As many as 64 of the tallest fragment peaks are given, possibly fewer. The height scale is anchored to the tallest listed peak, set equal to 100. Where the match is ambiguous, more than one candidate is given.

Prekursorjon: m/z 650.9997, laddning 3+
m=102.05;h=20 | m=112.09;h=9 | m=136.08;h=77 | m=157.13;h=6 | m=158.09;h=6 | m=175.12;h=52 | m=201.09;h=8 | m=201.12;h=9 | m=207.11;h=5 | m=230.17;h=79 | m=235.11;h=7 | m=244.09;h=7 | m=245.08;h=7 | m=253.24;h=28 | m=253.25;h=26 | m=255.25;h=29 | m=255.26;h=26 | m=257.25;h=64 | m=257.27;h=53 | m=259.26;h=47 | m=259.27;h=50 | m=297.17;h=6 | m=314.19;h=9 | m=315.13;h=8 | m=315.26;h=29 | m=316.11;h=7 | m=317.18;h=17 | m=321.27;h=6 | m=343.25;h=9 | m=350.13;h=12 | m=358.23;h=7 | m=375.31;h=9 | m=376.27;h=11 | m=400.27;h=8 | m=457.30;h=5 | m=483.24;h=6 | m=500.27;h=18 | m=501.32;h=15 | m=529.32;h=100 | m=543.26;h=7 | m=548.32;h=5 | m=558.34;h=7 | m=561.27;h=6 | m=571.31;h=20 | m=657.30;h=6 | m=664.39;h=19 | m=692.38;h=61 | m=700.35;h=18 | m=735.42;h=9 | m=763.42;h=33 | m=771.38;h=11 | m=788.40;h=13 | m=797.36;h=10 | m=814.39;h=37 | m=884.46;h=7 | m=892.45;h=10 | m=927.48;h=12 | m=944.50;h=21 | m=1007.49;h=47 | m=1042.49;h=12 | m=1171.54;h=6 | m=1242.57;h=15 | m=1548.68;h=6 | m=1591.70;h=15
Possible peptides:
  (tmt)-IGEYAEDLNEAWRR (prob. 0.99)
PTMs: a TMT 6/10/11-plex tag on the N-terminus | Molecular formula: C83[13C]4H132N23[15N]O27 | Theoretical neutral mass: 1949.9798 Da | Precursor mass error: -1.3 ppm | Matched intensity: 60% | Observed mass: 1949.977 Da
Labelled peaks: {"102.05": "imm E", "112.09": "imm R-NH3", "136.08": "imm Y", "158.09": "y1-NH3", "175.12": "y1", "201.09": "internal AE", "207.11": "internal YA-CO", "230.17": "whole tag", "235.11": "internal YA", "244.09": "internal NE", "245.08": "internal ED", "314.19": "y2-NH3", "315.13": "internal NEA", "315.26": "a1", "316.11": "internal AED", "343.25": "b1", "350.13": "internal GEY", "400.27": "b2", "500.27": "y3-NH3", "501.32": "a3", "529.32": "b3", "543.26": "internal EAWR", "571.31": "y4-NH3", "664.39": "a4", "692.38": "b4", "700.35": "y5-NH3", "735.42": "a5", "763.42": "b5", "814.39": "y6-NH3", "892.45": "b6", "927.48": "y7-NH3", "944.50": "y7", "1007.49": "b7", "1171.54": "y9-NH3"}

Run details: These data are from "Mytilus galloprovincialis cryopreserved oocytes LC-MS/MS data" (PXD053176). Taxon: Mytilus galloprovincialis. Sample details: material: oocytes; multiplexed conditions: seawater control, DMSO 1.5 M, ethylene glycol 1.5 M, each cryoprotectant with flash freezing or monitored slow freezing; fraction: 3. The proteins underwent trypsin digestion. The mass spectrometer was LTQ Orbitrap Elite.